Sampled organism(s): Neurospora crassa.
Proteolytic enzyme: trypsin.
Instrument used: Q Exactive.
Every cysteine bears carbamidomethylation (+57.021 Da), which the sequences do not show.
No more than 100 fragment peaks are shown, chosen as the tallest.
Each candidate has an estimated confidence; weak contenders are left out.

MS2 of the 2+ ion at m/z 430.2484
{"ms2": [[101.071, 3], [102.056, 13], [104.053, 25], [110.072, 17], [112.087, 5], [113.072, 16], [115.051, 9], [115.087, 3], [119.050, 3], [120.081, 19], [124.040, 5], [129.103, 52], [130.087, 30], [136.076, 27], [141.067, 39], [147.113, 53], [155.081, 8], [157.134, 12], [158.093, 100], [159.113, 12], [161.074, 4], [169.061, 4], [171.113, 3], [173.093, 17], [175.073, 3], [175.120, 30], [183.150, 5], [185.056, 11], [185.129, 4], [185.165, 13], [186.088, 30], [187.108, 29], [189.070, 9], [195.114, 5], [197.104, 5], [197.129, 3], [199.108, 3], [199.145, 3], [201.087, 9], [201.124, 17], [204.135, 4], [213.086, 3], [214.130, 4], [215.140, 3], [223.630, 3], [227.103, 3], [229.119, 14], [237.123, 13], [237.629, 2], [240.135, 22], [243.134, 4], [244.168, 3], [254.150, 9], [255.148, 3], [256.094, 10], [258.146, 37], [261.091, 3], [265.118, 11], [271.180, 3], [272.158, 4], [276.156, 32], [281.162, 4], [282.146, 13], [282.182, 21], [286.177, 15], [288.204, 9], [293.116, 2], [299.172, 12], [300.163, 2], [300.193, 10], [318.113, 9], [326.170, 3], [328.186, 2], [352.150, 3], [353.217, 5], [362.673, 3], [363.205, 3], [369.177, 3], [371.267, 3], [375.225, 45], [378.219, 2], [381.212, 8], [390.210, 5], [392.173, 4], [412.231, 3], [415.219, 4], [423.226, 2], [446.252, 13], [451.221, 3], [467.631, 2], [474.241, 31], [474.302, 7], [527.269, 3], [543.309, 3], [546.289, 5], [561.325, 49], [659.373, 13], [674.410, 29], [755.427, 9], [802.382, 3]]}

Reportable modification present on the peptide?
No reportable modification.

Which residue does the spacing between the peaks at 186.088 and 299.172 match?
It works out to 113.084, which fits leucine or isoleucine (L/I) (residue mass 113.084).

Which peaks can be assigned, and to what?
147.113 = y1 +K, 276.156 = y2 +E, 375.225 = y3 +V, 561.325 = y5 +SV, 674.410 = y6 +L, 186.088 = b2 +NA, 299.172 = b3 +L, 129.103 = y1-H2O, 130.087 = y1-NH3, 258.146 = y2-H2O, 543.309 = y5-H2O, 272.158 = y5-H2O^2, 169.061 = b2-NH3, 282.146 = b3-NH3, 369.177 = b4-NH3, 158.093 = a2, 271.180 = a3, 282.182 = internal LSV-H2O, 286.177 = internal SVV, 300.193 = internal LSV, 328.186 = internal VVE, 415.219 = internal SVVE, 102.056 = imm(E)

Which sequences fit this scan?
NALSVVEK
Reliability: confident, 98%

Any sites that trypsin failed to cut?
No missed sites.